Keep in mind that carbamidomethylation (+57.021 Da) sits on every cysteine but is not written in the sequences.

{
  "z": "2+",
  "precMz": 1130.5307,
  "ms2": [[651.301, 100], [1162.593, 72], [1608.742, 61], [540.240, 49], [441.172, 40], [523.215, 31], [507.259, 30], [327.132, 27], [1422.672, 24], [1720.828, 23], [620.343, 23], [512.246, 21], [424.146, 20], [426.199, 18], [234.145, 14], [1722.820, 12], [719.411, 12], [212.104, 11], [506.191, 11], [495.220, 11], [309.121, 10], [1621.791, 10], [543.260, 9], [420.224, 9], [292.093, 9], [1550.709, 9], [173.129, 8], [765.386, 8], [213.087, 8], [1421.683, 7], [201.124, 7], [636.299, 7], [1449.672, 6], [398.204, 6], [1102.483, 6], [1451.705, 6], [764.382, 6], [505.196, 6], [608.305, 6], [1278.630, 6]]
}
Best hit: NPDNVIGEGSDPTNMVISWSK
ID confidence: firm, 99%
Modified residues: none
Chemical formula: C96H150N26O35S
Calculated monoisotopic mass: 2259.0478 Da
Explained intensity: 61%
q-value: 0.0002
Species: Trichoplusia ni
What each peak is: 1162.593 (y10) | 540.240 (b5) | 441.172 (b4) | 523.215 (b5-NH3) | 507.259 (y4) | 327.132 (b3) | 1720.828 (y16) | 620.343 (y5) | 512.246 (a5) | 424.146 (b4-NH3) | 426.199 (int(PDNV)) | 234.145 (y2) | 719.411 (y6) | 212.104 (b2) | 309.121 (b3-H2O) | 543.260 (int(PTNMV)) | 420.224 (y3) | 1550.709 (y14) | 173.129 (int(IS-CO)) | 213.087 (int(PD)) | 1421.683 (y13) | 201.124 (int(IS)) | 636.299 (b6-NH3)

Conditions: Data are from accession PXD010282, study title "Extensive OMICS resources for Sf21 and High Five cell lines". Species in the dataset: Spodoptera frugiperda and Trichoplusia ni. Sample details: strain: High Five; material: cells; extract: tryptic peptides, high pH reversed-phase prefractionated; method: MaxQuant Andromeda peak list, HCD FTMS. The digest was prepared with trypsin. These are deconvoluted peaks, so an ion of higher charge, the precursor included, can appear at its 1+ m/z.